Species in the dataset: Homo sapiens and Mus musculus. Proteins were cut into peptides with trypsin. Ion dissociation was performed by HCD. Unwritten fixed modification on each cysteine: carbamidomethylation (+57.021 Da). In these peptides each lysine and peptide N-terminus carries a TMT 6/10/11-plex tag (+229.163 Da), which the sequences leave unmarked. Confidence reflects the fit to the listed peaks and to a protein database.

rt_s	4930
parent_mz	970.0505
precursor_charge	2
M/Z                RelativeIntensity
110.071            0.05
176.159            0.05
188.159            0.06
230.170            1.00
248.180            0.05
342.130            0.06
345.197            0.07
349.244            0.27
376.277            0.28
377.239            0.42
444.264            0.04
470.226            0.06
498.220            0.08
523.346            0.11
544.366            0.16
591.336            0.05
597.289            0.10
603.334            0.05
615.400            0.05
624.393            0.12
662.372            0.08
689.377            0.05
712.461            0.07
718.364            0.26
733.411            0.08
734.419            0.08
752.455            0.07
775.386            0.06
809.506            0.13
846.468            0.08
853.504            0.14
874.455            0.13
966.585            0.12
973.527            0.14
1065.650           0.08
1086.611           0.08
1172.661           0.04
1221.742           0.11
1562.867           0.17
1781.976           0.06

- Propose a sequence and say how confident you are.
  FPEDGVVITQTFK
Probability correct: 0.99
Next best: none found

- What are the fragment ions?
  376.277 is y_1 | 523.346 is y_2 | 624.393 is y_3 | 752.455 is y_4 | 853.504 is y_5 | 966.585 is y_6 | 1065.650 is y_7 | 1221.742 is y_9 | 733.411 is y_11++ | 1562.867 is y_12 | 377.239 is b_1 | 603.334 is b_3 | 718.364 is b_4 | 775.386 is b_5 | 874.455 is b_6 | 973.527 is b_7 | 1086.611 is b_8 | 349.244 is a_1 | 342.130 is PED internal | 498.220 is PEDGV internal | 597.289 is PEDGVV internal | 230.170 is whole tag